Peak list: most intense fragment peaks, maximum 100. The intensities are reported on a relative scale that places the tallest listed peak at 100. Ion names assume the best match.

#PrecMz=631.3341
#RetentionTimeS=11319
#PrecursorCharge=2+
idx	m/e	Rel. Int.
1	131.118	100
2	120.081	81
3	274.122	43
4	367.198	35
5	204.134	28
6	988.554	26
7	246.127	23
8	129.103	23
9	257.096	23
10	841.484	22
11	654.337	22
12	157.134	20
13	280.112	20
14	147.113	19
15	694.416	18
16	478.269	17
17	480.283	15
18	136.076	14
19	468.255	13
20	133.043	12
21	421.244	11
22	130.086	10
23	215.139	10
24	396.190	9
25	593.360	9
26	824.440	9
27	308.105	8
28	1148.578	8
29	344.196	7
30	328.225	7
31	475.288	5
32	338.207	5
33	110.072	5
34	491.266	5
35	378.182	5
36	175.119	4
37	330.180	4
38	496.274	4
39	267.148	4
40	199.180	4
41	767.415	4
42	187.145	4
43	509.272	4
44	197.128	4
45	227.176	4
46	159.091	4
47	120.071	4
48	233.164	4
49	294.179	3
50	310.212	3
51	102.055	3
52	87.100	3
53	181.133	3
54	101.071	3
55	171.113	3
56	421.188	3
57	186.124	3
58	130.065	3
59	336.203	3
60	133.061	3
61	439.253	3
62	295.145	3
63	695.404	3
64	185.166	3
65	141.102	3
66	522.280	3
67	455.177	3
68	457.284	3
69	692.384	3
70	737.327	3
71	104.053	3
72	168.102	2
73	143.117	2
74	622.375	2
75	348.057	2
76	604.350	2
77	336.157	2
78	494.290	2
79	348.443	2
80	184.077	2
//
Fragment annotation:
immonium F 120.081
y1-H2O+ 129.103
y1-NH3+ 130.086
immonium C(cam) 133.043
immonium Y 136.076
y1+ 147.113
y2-H2O+ 186.124
internal TL-CO 187.145
internal TL-H2O 197.128
internal LL-CO 199.180
y2+ 204.134
internal TL 215.139
internal LL 227.176
a2+ 246.127
internal FF-CO 267.148
b2+ 274.122
internal C[Carbamidomethyl]F-CO 280.112
internal FF 295.145
internal C[Carbamidomethyl]F 308.105
internal TLL-H2O 310.212
internal TLL 328.225
y3+ 367.198
internal FFT-H2O 378.182
internal FFT 396.190
b3+ 421.188
y7++ 421.244
internal C[Carbamidomethyl]FF 455.177
internal FTLL 475.288
y4+ 480.283
internal FFTL 509.272
y5+ 593.360
y6+ 694.416
y7-NH3+ 824.440
y7+ 841.484
y8+ 988.554
y9+ 1148.578
Peptide matches: {"LC[Carbamidomethyl]FFTLLYGK": "99%"}
Modifications: carbamidomethylation on C2
Monoisotopic mass: 1260.6577 Da
Precursor mass error: -3.2 ppm
Matched intensity: 62%
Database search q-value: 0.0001
From protein: WD and tetratricopeptide repeats 1 (WDTC1, A0A674H8S2)
Position in protein: 136-145
Protein's organism: Taeniopygia guttata
Precursor neutral mass: 1260.654 Da
Order taken from the database: none

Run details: Source species: Taeniopygia guttata. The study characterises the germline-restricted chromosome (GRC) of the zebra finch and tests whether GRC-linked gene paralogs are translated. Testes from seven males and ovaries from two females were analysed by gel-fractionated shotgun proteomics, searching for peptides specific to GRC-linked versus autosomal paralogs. Sample conditions: run type: fraction series; extract: RIPA buffer protein extract, SDS-PAGE in-gel tryptic digest. The proteins were cleaved with trypsin. For these measurements the instrument was Q Exactive and fragmentation was done by HCD.